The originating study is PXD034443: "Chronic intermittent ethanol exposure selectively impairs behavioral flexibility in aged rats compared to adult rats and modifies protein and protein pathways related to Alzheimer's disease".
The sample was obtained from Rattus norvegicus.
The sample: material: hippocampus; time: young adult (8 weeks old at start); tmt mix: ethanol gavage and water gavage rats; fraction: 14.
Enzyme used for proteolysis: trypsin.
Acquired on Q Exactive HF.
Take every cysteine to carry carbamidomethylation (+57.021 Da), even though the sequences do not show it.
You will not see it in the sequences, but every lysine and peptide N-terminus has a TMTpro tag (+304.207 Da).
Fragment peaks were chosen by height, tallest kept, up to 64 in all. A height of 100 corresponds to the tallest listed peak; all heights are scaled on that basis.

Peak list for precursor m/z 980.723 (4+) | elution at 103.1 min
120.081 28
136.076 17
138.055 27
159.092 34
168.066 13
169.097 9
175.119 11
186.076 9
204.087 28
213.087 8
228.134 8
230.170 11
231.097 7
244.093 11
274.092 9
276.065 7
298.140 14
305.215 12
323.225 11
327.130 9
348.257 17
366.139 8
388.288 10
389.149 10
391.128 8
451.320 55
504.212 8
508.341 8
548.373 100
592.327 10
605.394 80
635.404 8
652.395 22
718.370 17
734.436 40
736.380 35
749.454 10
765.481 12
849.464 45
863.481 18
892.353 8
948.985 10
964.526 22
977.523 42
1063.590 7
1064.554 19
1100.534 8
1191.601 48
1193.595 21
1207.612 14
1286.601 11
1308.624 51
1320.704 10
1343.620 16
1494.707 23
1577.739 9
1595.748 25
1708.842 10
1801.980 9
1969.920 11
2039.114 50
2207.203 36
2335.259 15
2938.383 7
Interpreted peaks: y1 451.320; y2 548.373; y3 605.394; y4 734.436; y5 863.481; y6 964.526; y8 1207.612; y9 1320.704; b3 592.327; b5 736.380; b6 849.464; b7 977.523; b8 1064.554; b9 1193.595; b10 1308.624; b11 1494.707; b12 1595.748; b13 1708.842; b15 1969.920; b5-H2O 718.370; b12-H2O 1577.739; a1 348.257; ET-H2O internal 213.087; LN internal 228.134; ET internal 231.097; NE internal 244.093; CD internal 276.065; ICD internal 389.149; NM[+15.9949]E internal 391.128; LNM[+15.9949]E internal 504.212; Imm-W 159.092; cleaved tag 305.215
Best match: ATDGSLQSEDWTLNM[+15.9949]EICDIINETEEGPK
Match confidence: near certain
Modified residues: oxidation on M15 | Bond coverage: 19 of 28 | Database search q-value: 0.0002 | Protein match: Target of myb1 like 2 membrane trafficking protein (Tom1l2, A0A8I5ZP70) | Protein's organism: Rattus norvegicus | Residues the ladder does not order: A1-D3, G4-S5, N14-M15, E16-I20, N22-E23